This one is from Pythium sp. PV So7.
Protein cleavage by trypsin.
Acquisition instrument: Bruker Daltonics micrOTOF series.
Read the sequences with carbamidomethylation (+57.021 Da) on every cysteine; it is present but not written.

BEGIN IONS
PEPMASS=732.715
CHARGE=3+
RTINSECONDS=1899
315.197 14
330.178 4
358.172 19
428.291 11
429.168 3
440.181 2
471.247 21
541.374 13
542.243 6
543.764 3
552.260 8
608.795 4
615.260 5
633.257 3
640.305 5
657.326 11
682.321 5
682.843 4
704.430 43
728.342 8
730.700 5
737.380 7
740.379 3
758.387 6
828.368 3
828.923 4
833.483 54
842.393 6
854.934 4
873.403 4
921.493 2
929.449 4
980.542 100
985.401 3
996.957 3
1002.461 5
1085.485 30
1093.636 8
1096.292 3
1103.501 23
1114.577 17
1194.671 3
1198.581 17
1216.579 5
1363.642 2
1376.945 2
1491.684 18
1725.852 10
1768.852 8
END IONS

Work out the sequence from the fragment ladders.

The 3+ precursor ion, m/z 732.715, has neutral mass 2195.123 Da.

Series: y; read from: C-terminus; start: water plus a proton (19.018):
y? 315.197: +296.179 = unidentified residues
y? 428.291: +113.094 = L/I
y? 541.374: +113.083 = L/I
y? 704.430: +163.056 = Y
y? 833.483: +129.053 = E
y? 980.542: +147.059 = F
y? 1093.636: +113.094 = L/I
y? 1194.671: +101.035 = T
y? 1725.852: +531.181 = unidentified residues
From the final y ion to the whole peptide (MH+): 470.28 = unidentified residues

Stepping through the b ions from the N-terminus, beginning from a proton (1.007):
b? 358.172: +357.165 = unidentified residues
b? 471.247: +113.075 = L/I
b? 657.326: +186.079 = W
b? 758.387: +101.061 = T
b? 873.403: +115.016 = D
b? 1002.461: +129.058 = E
b? 1103.501: +101.040 = T
b? 1216.579: +113.078 = L/I
b? 1363.642: +147.063 = F
b? 1768.852: +405.210 = unidentified residues

These steps get as far as [357.165]LWTDETLFEYLL[296.179], leaving the gaps open. Any L could be I.

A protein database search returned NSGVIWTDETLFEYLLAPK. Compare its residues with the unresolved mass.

The gap of 357.165 is NSGV, calculated 357.165.
The gap of 296.179 is APK, calculated 296.185.
Total: 2195.115 Da calculated, 2195.123 Da from the precursor.

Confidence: good, 95%
Other candidates: NSGVIWTEDTLFEYLLAPK [speculative, 5%]
What each peak is, taking the likeliest candidate:
315.197,y3
330.178,a4
358.172,b4
428.291,y4
440.181,int(FEY)
471.247,b5
541.374,y5
640.305,b6-NH3
657.326,b6
704.430,y6
740.379,b7-H2O
758.387,b7
833.483,y7
854.934,y14-NH3 2+
873.403,b8
980.542,y8
1002.461,b9
1085.485,b10-H2O
1093.636,y9
1103.501,b10
1194.671,y10
1198.581,b11-H2O
1216.579,b11
1363.642,b12
1725.852,y14
1768.852,b15